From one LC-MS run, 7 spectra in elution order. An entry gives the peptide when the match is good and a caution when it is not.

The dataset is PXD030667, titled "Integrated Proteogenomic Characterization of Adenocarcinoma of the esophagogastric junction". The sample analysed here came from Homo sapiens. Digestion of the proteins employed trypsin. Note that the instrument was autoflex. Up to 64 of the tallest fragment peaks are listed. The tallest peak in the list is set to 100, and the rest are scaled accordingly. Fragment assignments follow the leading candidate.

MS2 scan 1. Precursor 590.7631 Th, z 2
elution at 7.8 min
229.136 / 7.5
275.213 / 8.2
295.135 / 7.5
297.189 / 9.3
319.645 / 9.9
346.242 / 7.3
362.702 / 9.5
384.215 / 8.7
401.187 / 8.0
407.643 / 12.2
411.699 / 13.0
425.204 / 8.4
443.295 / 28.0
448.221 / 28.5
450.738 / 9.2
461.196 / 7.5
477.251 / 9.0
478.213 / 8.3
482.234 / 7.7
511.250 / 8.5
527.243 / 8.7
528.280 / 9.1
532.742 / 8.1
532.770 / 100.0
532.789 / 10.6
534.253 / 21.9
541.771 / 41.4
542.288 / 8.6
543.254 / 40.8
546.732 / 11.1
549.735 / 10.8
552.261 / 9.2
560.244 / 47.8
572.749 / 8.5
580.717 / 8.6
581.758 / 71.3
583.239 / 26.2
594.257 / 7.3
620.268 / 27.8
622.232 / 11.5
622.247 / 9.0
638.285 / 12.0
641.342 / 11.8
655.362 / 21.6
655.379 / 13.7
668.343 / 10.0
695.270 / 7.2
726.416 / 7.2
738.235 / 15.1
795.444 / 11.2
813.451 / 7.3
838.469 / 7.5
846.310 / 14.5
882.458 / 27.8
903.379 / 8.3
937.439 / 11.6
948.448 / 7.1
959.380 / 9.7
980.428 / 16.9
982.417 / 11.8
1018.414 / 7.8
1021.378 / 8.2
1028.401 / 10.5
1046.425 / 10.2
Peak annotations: 275.213 (y2 +KK), 346.242 (y3 +A), 443.295 (y4 +P), 655.379 (y6 +PD), 411.699 (y7++ +S(+79.97)), 980.428 (y9 +SA), 738.235 (b7), 362.702 (y7-H3PO4++), 795.444 (y8-H3PO4), 882.458 (y9-H3PO4), 477.251 (y10-H3PO4++), 541.771 (precursor-H3PO4++), 581.758 (precursor-H2O++)
Ranking:
1. EASAS(+79.97)PDPAKK, 0.90
2. EAS(+79.97)ASPDPAKK, 0.10

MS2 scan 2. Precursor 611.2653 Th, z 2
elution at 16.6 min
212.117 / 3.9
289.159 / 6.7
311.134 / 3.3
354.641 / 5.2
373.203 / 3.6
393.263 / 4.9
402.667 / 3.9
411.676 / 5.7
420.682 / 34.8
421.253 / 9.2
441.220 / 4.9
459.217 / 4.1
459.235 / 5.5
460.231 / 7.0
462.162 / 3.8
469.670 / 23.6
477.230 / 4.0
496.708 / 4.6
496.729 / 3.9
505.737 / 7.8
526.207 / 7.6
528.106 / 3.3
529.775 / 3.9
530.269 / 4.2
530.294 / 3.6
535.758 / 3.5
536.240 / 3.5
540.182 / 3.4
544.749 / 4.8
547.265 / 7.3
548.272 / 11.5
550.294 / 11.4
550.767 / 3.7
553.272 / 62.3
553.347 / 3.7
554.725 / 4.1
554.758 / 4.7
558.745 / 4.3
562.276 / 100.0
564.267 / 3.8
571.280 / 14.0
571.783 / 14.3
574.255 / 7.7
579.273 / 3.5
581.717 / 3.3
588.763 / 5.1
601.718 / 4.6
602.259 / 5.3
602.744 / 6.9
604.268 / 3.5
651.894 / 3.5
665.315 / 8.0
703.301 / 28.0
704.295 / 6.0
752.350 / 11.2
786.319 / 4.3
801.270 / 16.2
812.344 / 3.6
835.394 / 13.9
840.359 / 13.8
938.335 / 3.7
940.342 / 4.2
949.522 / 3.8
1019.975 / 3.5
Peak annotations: 289.159 (y2 +NR), 801.270 (y6), 938.335 (y7 +H), 469.670 (y7++), 526.207 (y8++ +I), 554.725 (y9++ +G), 421.253 (b4), 550.294 (b5 +E), 665.315 (b6 +D), 752.350 (b7 +S), 459.235 (y4-H3PO4), 540.182 (y4-NH3), 574.255 (y5-H3PO4), 703.301 (y6-H3PO4), 840.359 (y7-H3PO4), 420.682 (y7-H3PO4++), 477.230 (y8-H3PO4++), 505.737 (y9-H3PO4++), 835.394 (b8-H3PO4), 562.276 (precursor-H3PO4++), 602.259 (precursor-H2O++), 602.744 (precursor-NH3++)
Ranking:
1. LGIHEDST(+79.97)NR, 0.85
2. LGIHEDS(+79.97)TNR, 0.15

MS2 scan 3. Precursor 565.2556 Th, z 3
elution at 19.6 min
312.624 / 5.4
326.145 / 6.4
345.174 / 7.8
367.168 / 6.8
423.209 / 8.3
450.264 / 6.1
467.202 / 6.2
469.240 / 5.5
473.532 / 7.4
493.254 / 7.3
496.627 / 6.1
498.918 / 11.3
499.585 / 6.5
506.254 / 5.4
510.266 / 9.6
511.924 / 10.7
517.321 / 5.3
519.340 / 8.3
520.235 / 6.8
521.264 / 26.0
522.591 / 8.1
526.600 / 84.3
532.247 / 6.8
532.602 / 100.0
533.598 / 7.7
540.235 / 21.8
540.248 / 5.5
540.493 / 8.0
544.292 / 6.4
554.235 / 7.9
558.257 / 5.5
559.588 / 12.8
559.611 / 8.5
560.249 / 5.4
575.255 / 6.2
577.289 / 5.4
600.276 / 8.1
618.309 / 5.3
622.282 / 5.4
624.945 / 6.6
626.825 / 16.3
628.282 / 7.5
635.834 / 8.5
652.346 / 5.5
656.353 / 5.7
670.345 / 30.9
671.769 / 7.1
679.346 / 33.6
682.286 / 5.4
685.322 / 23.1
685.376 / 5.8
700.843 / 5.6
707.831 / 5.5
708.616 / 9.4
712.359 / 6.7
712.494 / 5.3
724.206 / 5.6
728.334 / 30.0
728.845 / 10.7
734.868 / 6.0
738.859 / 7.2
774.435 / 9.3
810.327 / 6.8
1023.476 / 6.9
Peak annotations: 774.435 (y7), 728.334 (y13++), 326.145 (b3 +THS), 544.292 (y10-NH3++), 635.834 (y12-H3PO4++), 679.346 (y13-H3PO4++), 540.235 (b10-H3PO4++), 532.602 (precursor-H3PO4+++), 559.588 (precursor-NH3+++)
Ranking:
1. THSPS(+79.97)SKDEQSIGLK, 0.40
2. THSPSS(+79.97)KDEQSIGLK, 0.35
3. THSPSSKDEQS(+79.97)IGLK, 0.05

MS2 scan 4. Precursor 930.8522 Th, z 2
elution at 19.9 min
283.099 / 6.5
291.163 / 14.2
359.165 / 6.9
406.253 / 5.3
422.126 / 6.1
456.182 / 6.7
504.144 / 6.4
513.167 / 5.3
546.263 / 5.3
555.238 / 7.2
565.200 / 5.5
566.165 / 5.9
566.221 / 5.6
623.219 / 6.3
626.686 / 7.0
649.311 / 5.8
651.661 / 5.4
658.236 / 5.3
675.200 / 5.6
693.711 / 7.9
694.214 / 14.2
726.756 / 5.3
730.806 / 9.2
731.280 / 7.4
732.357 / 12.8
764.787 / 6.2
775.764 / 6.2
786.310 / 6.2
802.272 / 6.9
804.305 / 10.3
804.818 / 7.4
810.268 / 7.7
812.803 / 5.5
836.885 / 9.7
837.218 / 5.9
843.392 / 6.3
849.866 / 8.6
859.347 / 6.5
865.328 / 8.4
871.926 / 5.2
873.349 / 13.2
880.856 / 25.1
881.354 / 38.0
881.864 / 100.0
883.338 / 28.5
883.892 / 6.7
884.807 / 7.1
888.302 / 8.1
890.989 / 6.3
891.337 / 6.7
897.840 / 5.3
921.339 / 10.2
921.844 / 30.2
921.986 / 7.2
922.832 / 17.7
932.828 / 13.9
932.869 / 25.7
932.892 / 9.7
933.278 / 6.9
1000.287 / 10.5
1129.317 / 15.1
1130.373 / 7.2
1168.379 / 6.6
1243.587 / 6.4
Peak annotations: 291.163 (y3 +SGK), 732.357 (y7), 359.165 (b3 +RSD), 1000.287 (b8), 1129.317 (b9 +E), 693.711 (b11++ +PC(+57.02)), 843.392 (y8-H2O), 456.182 (b4-H2O), 658.236 (b6-H3PO4), 881.864 (precursor-H3PO4++), 921.844 (precursor-H2O++)
Ranking:
1. RSDDS(+79.97)DEDEPC(+57.02)AISGK, 0.50
2. RS(+79.97)DDSDEDEPC(+57.02)AISGK, 0.35

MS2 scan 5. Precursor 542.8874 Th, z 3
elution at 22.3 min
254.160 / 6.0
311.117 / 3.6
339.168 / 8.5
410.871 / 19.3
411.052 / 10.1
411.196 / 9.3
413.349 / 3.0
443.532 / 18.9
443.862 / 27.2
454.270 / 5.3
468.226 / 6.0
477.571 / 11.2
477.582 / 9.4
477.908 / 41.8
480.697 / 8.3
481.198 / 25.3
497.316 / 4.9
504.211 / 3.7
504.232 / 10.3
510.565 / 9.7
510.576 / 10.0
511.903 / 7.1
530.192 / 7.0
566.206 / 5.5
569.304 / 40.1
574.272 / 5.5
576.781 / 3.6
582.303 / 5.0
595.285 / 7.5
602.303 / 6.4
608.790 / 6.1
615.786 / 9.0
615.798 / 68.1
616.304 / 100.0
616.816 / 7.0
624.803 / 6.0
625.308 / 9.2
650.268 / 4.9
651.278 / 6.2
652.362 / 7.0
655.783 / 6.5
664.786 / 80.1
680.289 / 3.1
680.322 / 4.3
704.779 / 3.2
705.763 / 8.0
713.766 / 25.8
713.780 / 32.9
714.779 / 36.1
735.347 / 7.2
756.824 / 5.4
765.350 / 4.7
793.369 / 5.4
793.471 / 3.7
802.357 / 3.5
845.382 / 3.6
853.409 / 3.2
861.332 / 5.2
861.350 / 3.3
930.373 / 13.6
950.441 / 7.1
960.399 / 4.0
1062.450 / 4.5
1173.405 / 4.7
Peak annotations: 566.206 (y4), 1173.405 (y9), 713.780 (y11++ +PR), 454.270 (b4), 569.304 (b5 +D), 468.226 (y4-H3PO4), 960.399 (y8-H3PO4), 480.697 (y8-H3PO4++), 664.786 (y11-H3PO4++), 704.779 (y11-H2O++), 930.373 (b8-H2O)
Ranking:
1. SIPRDPS(+79.97)DLS(+79.97)HSR, 0.60
2. SIPRDPS(+79.97)DLSHS(+79.97)R, 0.30

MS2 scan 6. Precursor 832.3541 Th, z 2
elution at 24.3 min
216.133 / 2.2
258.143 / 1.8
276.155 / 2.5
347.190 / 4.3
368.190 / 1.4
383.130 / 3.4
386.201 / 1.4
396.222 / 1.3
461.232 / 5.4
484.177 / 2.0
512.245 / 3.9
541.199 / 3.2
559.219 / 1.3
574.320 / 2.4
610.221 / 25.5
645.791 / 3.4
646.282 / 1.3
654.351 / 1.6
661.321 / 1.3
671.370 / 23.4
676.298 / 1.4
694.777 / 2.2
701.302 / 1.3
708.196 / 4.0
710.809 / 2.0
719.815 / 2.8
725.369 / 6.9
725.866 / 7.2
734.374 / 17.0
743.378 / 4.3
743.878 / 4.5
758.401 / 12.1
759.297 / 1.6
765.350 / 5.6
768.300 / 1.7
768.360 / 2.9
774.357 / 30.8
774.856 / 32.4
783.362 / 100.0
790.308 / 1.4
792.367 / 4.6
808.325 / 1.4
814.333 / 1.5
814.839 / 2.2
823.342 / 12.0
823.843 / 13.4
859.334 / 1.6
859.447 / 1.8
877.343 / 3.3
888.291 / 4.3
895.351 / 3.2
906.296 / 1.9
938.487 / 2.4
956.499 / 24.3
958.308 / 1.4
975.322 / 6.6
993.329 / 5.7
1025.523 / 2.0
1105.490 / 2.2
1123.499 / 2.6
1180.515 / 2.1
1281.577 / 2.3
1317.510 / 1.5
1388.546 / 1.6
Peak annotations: 276.155 (y2 +EK), 347.190 (y3 +A), 461.232 (y4 +N), 574.320 (y5 +L), 671.370 (y6 +P), 758.401 (y7 +S), 859.447 (y8 +T), 956.499 (y9 +P), 1123.499 (y10 +S(+79.97)), 1180.515 (y11 +G), 1281.577 (y12 +T), 768.300 (y14++ +SS(+79.97)), 216.133 (b2 +KS), 383.130 (b3 +S(+79.97)), 484.177 (b4 +T), 541.199 (b5 +G), 708.196 (b6 +S(+79.97)), 906.296 (b8 +PT), 993.329 (b9 +S), 1317.510 (b12 +PLN), 1388.546 (b13 +A), 694.777 (b13++), 759.297 (b14++ +E), 258.143 (y2-H2O), 938.487 (y9-H2O), 1025.523 (y10-H3PO4), 386.201 (b4-H3PO4), 610.221 (b6-H3PO4), 808.325 (b8-H3PO4), 888.291 (b8-H2O), 895.351 (b9-H3PO4), 975.322 (b9-H2O), 1105.490 (b11-H3PO4), 645.791 (b13-H3PO4++), 783.362 (precursor-H3PO4++), 823.342 (precursor-H2O++), 823.843 (precursor-NH3++), 396.222 (internal PLNA)
Ranking:
1. KSS(+79.97)TGS(+79.97)PTSPLNAEK, 0.85
2. KS(+79.97)STGS(+79.97)PTSPLNAEK, 0.10

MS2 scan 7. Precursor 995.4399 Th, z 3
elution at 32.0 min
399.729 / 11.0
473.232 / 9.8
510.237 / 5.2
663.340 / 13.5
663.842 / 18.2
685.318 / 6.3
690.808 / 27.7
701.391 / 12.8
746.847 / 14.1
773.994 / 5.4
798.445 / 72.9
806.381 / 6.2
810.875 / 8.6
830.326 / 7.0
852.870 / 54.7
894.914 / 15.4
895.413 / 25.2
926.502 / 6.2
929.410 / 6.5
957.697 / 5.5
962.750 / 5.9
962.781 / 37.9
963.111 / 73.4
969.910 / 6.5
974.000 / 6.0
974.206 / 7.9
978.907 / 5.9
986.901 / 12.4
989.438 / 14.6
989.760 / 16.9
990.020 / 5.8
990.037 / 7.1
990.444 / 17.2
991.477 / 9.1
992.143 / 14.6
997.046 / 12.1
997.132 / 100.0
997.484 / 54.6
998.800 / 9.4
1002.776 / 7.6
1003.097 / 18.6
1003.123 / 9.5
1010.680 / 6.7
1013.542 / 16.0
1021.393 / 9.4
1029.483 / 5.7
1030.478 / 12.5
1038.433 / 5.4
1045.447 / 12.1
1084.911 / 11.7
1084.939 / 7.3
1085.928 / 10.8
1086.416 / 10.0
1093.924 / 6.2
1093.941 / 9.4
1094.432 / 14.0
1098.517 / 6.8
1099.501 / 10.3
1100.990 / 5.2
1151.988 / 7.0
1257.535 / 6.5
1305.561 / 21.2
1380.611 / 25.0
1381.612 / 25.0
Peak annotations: 701.391 (y7), 798.445 (y8 +P), 399.729 (y8++), 926.502 (y9 +Q), 1013.542 (y10 +S), 663.340 (y13++ +PSQ), 746.847 (y14++ +S(+79.97)), 810.875 (y15++ +Q), 894.914 (y17++ +PA), 473.232 (b4), 685.318 (b6 +PD), 1029.483 (b10), 830.326 (b15++), 1093.941 (b20++), 1305.561 (b25++), 929.410 (y18-H3PO4++), 969.910 (y18-NH3++), 1098.517 (b11-H3PO4), 1021.393 (b19-NH3++), 1084.939 (b20-H2O++), 962.781 (precursor-H3PO4+++), 989.438 (precursor-H2O+++), 989.760 (precursor-NH3+++), 663.842 (y13++ M+1), 895.413 (y17++ M+1), 963.111 (precursor-H3PO4+++ M+1)
Ranking:
1. TKDQPDGSSLS(+79.97)PAQS(+79.97)PSQSQPPAASSLR, 0.80
2. TKDQPDGSS(+79.97)LSPAQS(+79.97)PSQSQPPAASSLR, 0.05